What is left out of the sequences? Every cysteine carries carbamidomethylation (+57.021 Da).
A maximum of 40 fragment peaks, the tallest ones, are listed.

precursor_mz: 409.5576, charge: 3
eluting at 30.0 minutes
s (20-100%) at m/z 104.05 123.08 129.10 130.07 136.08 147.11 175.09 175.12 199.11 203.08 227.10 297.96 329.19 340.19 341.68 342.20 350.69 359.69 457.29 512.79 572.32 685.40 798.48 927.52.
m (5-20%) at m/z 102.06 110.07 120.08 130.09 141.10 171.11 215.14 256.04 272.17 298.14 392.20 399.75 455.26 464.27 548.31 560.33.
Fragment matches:
175.09 → a2
227.10 → int(PE)
512.79 → y9(2+)
104.05 → Imm-M
457.29 → y4
798.48 → y7
342.20 → y9(3+)
199.11 → int(PE-28)
685.40 → y6
572.32 → y5
340.19 → int(PEI)
175.12 → y1
329.19 → y3
927.52 → y8
203.08 → b2
399.75 → y7(2+)
464.27 → y8(2+)
272.17 → y2
548.31 → y10(2+)
102.06 → Imm-E
455.26 → y8-18(2+)
298.14 → int(APE)
Sequence: MAPEIIDKGPR (99%)
Molecular formula: C53H91N15O16S | Precursor error: +1.7 ppm | Explained intensity: 69% | From protein: Mitogen-activated protein kinase kinase kinase 5 (MAP3K5, Q99683) | Position in protein: 846-856 | Observed mass: 1225.651 Da

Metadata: Taxonomy: Homo sapiens. Experimental condition: tag: HA. The data were collected using HCD fragmentation.